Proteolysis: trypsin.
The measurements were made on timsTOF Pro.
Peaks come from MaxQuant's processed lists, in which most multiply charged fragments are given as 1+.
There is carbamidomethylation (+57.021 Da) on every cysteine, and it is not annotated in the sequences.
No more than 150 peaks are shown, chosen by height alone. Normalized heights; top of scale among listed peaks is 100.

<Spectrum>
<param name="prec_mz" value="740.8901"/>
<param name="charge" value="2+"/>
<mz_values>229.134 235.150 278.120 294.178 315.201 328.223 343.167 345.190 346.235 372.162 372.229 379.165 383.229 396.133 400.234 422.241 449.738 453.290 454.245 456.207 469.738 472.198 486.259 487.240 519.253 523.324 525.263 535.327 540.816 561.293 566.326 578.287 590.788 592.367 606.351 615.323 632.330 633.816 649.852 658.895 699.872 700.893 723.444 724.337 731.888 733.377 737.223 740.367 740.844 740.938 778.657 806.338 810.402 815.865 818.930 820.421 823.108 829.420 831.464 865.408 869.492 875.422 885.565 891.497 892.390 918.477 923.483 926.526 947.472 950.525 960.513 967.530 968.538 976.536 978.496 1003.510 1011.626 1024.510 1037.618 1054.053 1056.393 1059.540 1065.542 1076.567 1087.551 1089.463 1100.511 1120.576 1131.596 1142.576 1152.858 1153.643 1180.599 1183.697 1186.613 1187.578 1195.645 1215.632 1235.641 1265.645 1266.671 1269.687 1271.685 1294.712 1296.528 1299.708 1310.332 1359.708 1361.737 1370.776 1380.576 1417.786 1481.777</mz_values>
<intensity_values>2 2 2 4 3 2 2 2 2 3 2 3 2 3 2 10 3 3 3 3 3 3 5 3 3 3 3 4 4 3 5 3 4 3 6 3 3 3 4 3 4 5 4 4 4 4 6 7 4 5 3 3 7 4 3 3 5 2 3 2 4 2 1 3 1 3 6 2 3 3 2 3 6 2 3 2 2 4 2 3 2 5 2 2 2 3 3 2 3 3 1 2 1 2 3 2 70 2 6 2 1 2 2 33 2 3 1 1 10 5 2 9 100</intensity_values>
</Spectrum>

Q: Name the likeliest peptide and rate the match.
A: DAVDLM[+15.9949]K[+86.0368]ALQFK
Confidence in the match: probable

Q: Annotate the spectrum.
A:
1195.645	y9
1294.712	y10
422.241	y3
1059.540	b9
731.888	p-18^2
294.178	y2
535.327	y4
540.816	y8^2
967.530	y7
875.422	b7

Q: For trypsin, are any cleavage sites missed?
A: No site was missed.